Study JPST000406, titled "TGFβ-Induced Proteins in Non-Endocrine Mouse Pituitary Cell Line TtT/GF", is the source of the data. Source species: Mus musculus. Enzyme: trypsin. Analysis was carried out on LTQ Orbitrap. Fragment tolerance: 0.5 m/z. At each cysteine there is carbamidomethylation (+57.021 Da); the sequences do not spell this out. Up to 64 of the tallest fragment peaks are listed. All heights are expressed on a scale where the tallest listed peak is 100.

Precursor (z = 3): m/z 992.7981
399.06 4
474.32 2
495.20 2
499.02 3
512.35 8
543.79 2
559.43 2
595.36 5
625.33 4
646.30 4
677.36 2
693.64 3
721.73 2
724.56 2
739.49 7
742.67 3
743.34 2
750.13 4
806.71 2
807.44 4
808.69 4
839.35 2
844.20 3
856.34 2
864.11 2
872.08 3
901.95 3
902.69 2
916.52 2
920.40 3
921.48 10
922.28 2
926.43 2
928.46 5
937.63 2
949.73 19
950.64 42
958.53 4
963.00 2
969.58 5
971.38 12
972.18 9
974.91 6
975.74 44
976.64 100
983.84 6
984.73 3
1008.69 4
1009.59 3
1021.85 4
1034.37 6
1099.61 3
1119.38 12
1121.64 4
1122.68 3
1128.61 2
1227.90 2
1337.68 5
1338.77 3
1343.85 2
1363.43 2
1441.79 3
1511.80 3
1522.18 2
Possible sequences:
1. SFVQNYPVVSIEDPFDQDDWGAWQK[Label:13C(6)] (0.90)
PTMs: a heavy SILAC label on K25 | Error: +0.5 ppm | Share of listed intensity explained: 9% | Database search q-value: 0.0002 | Observed mass: 2975.372 Da | Stretches of unproven order: S1-Y6, P7-S10, P14-W20, G21-K25
Assignments: y5+ = 595.36; b6+ = 739.49; y12++ = 750.13; y13++ = 807.44; y14++ = 872.08; y15++ = 928.46; y19++ = 1119.38